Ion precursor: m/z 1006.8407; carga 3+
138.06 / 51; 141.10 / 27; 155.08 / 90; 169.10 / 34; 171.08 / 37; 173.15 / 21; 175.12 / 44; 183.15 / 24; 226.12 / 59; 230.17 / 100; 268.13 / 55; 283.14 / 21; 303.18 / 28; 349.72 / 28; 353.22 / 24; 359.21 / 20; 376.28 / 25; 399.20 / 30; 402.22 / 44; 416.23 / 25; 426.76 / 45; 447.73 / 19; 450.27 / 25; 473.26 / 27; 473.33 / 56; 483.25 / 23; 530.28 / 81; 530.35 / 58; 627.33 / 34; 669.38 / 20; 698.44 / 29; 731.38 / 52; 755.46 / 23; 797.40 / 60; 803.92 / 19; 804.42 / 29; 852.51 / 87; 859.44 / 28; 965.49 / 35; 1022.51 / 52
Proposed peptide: [+229.1629]-GDAGPP[+15.9949]GQPGIRGPAGHP[+15.9949]GPPGADGAQGRR, probability 0.10; [+229.1629]-GDAGPP[+15.9949]GQPGIRGPAGHPGPP[+15.9949]GADGAQGRR, probability 0.10; [+229.1629]-GDAGPP[+15.9949]GQP[+15.9949]GIRGPAGHPGPPGADGAQGRR, probability 0.10
Matched peaks (top candidate):
- y1+, 175.12
- b2+, 402.22
- b3+, 473.26
- b4+, 530.28
- b5+, 627.33
- b7+, 797.40
- b9+, 1022.51
- internal AGP, 226.12
- internal GPP[+15.9949], 268.13
- internal GQP, 283.14
- whole tag, 230.17

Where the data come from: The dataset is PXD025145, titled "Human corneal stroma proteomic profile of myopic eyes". Source species: Homo sapiens. Sample conditions: run type: fraction series; material: corneal stroma tissue (surgical lenticule); clinical group: myopia; tmt channels: low myopia (3 pools) and high myopia (3 pools); fraction: fraction 5. For digestion, trypsin was used. Acquisition details: instrument Q Exactive, fragmentation HCD.